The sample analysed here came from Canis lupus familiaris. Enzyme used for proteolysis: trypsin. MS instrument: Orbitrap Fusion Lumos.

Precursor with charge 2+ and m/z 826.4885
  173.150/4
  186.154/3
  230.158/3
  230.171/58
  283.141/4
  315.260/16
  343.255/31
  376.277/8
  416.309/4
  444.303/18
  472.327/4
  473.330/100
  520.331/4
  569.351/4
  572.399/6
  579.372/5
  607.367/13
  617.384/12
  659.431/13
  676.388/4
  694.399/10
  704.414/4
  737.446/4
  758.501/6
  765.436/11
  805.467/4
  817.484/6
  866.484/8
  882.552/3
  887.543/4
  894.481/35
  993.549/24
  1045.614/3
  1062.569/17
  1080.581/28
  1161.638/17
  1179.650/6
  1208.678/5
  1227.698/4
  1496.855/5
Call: [+229.1629]-LTYSAEVSVPK[+229.1629], probability 99%
Mods: a TMT 6/10/11-plex tag on the N-terminus and a TMT 6/10/11-plex tag on K11
Formula: C70[13C]8H128N14[15N]2O22
Matched intensity: 89%
Cleavages seen: 10 of 10
Protein match: Leukotriene A(4) hydrolase (LTA4H, A0A8C0P7C5)
Measured neutral mass: 1650.962 Da
Stretches of unproven order: none
Fragment assignments:
  173.150/4 (none)
  186.154/3 (none)
  230.158/3 (none)
  230.171/58 (tag ion)
  283.141/4 (none)
  315.260/16 (a1+)
  343.255/31 (b1+)
  376.277/8 (y1+)
  416.309/4 (a2+)
  444.303/18 (b2+)
  472.327/4 (none)
  473.330/100 (y2+)
  520.331/4 (none)
  569.351/4 (none)
  572.399/6 (y3+)
  579.372/5 (a3+)
  607.367/13 (b3+)
  617.384/12 (none)
  659.431/13 (y4+)
  676.388/4 (b4-H2O+)
  694.399/10 (b4+)
  704.414/4 (none)
  737.446/4 (a5+)
  758.501/6 (y5+)
  765.436/11 (b5+)
  805.467/4 (none)
  817.484/6 (precursor-H2O++)
  866.484/8 (a6+)
  882.552/3 (none)
  887.543/4 (y6+)
  894.481/35 (b6+)
  993.549/24 (b7+)
  1045.614/3 (y8+)
  1062.569/17 (b8-H2O+)
  1080.581/28 (b8+)
  1161.638/17 (b9-H2O+)
  1179.650/6 (b9+)
  1208.678/5 (y9+)
  1227.698/4 (none)
  1496.855/5 (none)